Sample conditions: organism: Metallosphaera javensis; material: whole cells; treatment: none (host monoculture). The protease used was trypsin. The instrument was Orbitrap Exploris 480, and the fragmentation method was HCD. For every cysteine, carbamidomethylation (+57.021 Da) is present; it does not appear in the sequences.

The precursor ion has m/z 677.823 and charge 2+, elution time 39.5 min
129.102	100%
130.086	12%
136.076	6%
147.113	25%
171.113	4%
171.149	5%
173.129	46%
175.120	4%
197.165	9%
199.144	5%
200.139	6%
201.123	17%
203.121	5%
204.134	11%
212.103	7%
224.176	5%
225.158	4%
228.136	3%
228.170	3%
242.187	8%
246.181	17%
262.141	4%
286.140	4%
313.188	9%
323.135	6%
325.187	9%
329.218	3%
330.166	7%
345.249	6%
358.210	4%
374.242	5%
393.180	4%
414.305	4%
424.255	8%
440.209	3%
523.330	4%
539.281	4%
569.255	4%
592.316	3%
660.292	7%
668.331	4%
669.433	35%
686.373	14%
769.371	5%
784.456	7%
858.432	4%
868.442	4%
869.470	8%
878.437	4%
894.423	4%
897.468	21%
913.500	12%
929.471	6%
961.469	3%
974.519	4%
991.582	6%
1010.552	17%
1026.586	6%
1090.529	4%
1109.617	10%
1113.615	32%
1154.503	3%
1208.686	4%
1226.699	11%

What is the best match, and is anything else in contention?
SIEM(+15.99)TNASMGIGK
Confidence: highly likely
Close rivals: nothing close

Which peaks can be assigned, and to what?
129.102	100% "y1-H2O"
130.086	12% "y1-NH3"
136.076	6% "unknown"
147.113	25% "y1"
171.113	4% "unknown"
171.149	5% "unknown"
173.129	46% "a2"
175.120	4% "unknown"
197.165	9% "unknown"
199.144	5% "unknown"
200.139	6% "unknown"
201.123	17% "b2"
203.121	5% "unknown"
204.134	11% "y2"
212.103	7% "unknown"
224.176	5% "unknown"
225.158	4% "unknown"
228.136	3% "internal-GIG"
228.170	3% "unknown"
242.187	8% "unknown"
246.181	17% "unknown"
262.141	4% "unknown"
286.140	4% "unknown"
313.188	9% "unknown"
323.135	6% "unknown"
325.187	9% "unknown"
329.218	3% "unknown"
330.166	7% "b3"
345.249	6% "unknown"
358.210	4% "unknown"
374.242	5% "y4"
393.180	4% "unknown"
414.305	4% "unknown"
424.255	8% "unknown"
440.209	3% "unknown"
523.330	4% "unknown"
539.281	4% "unknown"
569.255	4% "y11-NH3 2+"
592.316	3% "y6"
660.292	7% "unknown"
668.331	4% "unknown"
669.433	35% "unknown"
686.373	14% "unknown"
769.371	5% "unknown"
784.456	7% "unknown"
858.432	4% "unknown"
868.442	4% "unknown"
869.470	8% "unknown"
878.437	4% "y9"
894.423	4% "unknown"
897.468	21% "unknown"
913.500	12% "unknown"
929.471	6% "unknown"
961.469	3% "unknown"
974.519	4% "unknown"
991.582	6% "unknown"
1010.552	17% "unknown"
1026.586	6% "unknown"
1090.529	4% "unknown"
1109.617	10% "unknown"
1113.615	32% "unknown"
1154.503	3% "y11"
1208.686	4% "unknown"
1226.699	11% "unknown"
Further peaks fit a co-eluting peptide: KLSIEDPNLVVK, 2+, precursor 677.90. Ions: 242.187 -> b2, 246.181 -> y2, 329.218 -> b3, 345.249 -> y3, 669.433 -> y6, 686.373 -> b6, 784.456 -> y7, 897.468 -> b8, 913.500 -> y8, 1010.552 -> b9, 1026.586 -> y9, 1109.617 -> b10, 1113.615 -> y10, 1208.686 -> b11, 1226.699 -> y11